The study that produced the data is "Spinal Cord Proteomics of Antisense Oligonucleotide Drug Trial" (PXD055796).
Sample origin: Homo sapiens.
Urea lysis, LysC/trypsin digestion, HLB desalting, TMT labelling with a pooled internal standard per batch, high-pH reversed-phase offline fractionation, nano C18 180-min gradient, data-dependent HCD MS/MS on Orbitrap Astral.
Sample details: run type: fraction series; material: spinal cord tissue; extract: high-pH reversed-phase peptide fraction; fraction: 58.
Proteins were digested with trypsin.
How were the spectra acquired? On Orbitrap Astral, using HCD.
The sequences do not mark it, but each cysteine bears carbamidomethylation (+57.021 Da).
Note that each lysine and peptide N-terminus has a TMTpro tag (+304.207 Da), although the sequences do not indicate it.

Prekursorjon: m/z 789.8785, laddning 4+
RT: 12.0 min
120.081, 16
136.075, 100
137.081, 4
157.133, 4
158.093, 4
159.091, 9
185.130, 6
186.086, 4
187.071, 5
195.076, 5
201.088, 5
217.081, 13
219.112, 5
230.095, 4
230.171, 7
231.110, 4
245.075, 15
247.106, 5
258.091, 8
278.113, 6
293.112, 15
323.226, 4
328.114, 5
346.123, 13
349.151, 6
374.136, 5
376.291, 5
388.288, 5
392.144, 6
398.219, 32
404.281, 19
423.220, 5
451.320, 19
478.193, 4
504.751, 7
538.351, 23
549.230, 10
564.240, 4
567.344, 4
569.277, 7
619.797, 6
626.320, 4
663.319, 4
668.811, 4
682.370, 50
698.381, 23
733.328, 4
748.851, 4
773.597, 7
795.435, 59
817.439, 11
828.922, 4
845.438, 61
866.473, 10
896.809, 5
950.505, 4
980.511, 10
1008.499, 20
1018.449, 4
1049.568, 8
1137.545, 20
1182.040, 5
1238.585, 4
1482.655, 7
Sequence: VYDYYETDEFAIAEYNAPCSK (0.99)
From protein: Alpha-2-macroglobulin (A2M, P01023)
Position in protein: 1449-1469
Protein's organism: Homo sapiens
Residues the ladder does not order: D8-E9, F10-Y15
Labelled peaks:
- Imm-F, 120.081
- Imm-Y, 136.075
- internal AI-CO, 157.133
- internal NA-CO, 158.093
- internal AI, 185.130
- internal NA, 186.086
- internal AE, 201.088
- internal TD, 217.081
- internal FA, 219.112
- internal PC-CO, 230.095
- internal DE, 245.075
- internal PC, 258.091
- internal YN, 278.113
- internal YE, 293.112
- internal ETD-H2O, 328.114
- internal ETD, 346.123
- internal YNA, 349.151
- internal DEF-H2O, 374.136
- a1, 376.291
- internal DEF, 392.144
- y4++, 398.219
- b1, 404.281
- y1, 451.320
- internal AEYN, 478.193
- y2, 538.351
- b2, 567.344
- y9-H2O++, 663.319
- b3, 682.370
- y3, 698.381
- y4, 795.435
- a4, 817.439
- y12-H2O++, 828.922
- b4, 845.438
- y5, 866.473
- y6, 980.511
- b5, 1008.499
- b6, 1137.545
- b7, 1238.585
- b9, 1482.655